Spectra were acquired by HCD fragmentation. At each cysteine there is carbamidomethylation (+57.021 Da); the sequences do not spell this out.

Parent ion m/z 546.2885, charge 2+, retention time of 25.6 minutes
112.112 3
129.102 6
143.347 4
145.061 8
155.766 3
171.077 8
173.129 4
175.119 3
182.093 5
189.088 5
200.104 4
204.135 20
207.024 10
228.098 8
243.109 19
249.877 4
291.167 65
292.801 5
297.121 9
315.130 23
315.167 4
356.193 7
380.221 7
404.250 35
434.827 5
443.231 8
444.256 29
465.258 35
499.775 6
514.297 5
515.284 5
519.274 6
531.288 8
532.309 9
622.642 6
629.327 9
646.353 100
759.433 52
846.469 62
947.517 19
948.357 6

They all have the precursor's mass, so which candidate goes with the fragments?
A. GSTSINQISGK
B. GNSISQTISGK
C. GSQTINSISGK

A, which is GSTSINQISGK. Matching b and y ions: 10 for A, 3 for B and 5 for C.

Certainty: 99%
Assigned peaks:
| m/z | ion |
|---|---|
| 646.353 | y6 |
| 291.167 | y3 |
| 846.469 | y8 |
| 759.433 | y7 |
| 465.258 | y9-H2O++ |
| 404.250 | y4 |
| 315.130 | b4-H2O |
| 204.135 | y2 |
| 243.109 | internal NQ |
| 947.517 | y9 |
| 532.309 | y5 |
| 629.327 | y6-NH3 |
| 145.061 | b2 |
| 171.077 | internal ST-H2O |
| 228.098 | b3-H2O |
| 356.193 | internal INQ |
| 380.221 | y7++ |
| 129.102 | y1-H2O |
| 514.297 | y5-H2O |
| 189.088 | internal ST |
| 515.284 | y5-NH3 |
| 315.167 | y6-NH3++ |